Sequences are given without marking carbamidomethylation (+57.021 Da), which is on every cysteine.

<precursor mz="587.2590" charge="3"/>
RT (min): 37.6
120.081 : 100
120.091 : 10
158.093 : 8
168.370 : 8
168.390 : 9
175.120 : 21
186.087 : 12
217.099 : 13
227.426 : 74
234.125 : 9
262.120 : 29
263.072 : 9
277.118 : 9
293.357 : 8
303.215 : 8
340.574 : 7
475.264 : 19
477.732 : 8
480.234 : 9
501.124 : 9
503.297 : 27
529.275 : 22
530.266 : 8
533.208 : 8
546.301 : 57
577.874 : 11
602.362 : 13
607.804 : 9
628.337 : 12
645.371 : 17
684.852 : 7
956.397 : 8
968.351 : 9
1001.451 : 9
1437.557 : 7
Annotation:
- 120.081: Imm-F
- 158.093: y1-NH3
- 175.120: y1
- 186.087: int NA
- 234.125: a2
- 262.120: b2
- 263.072: int DM(+15.99)
- 277.118: int EF
- 475.264: y3
- 529.275: y4-NH3
- 546.301: y4
- 645.371: y5
Sequences that fit:
1. FNADEFEDM(+15.99)VAEK(+43.01)R, probability 40%
2. another sequence or form, probability 60%

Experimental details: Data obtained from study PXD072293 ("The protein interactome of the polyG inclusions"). Sample source (organism): Homo sapiens. Conditions of this sample: strain: HEK293T; material: cells; genotype: nuclear polyG-EGFP overexpression; treatment: transfection with polyG-EGFP plasmid; time: 48 hours post transfection; extract: purified sarcosyl-insoluble inclusion fraction. Proteolytic enzyme: trypsin. The peptide ions were fragmented by HCD; the mass spectrometer was timsTOF Pro.